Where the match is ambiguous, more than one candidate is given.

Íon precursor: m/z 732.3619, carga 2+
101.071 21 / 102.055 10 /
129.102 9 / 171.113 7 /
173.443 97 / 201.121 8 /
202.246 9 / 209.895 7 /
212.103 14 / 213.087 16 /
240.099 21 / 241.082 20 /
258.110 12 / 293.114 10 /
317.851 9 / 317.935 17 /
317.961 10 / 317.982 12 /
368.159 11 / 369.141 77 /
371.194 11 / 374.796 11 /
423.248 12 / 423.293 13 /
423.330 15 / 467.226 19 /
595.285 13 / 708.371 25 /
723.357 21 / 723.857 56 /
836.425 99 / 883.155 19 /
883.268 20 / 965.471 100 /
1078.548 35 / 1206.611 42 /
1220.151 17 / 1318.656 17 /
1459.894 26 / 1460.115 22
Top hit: QEQLEQLQREY 0.99
Mods: none | Chemical formula: C62H98N18O23 | Monoisotopic mass: 1462.7052 Da | Mass error: +2.7 ppm | Share of listed intensity explained: 61% | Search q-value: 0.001 | Protein: NF-kappa-B essential modulator (IKBKG, Q9Y6K9) | Residues: 330-340 | Organism: Homo sapiens | Stretches of unproven order: Q1-E2, R9-Y11
Explained peaks: 467.226 y3 | 595.285 y4 | 708.371 y5 | 836.425 y6 | 965.471 y7 | 1078.548 y8 | 1206.611 y9 | 258.110 b2 | 293.114 y2-H2O | 240.099 b2-H2O | 241.082 b2-NH3 | 368.159 b3-H2O | 369.141 b3-NH3 | 101.071 a1 | 723.357 prec-H2O²⁺ | 723.857 prec-NH3²⁺ | 371.194 int EQL | 102.055 E immonium

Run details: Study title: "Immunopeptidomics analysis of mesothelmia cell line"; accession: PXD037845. The sample was prepared from Homo sapiens. No enzymatic digestion preceded the measurement of these peptides. The spectra were recorded on Orbitrap Fusion.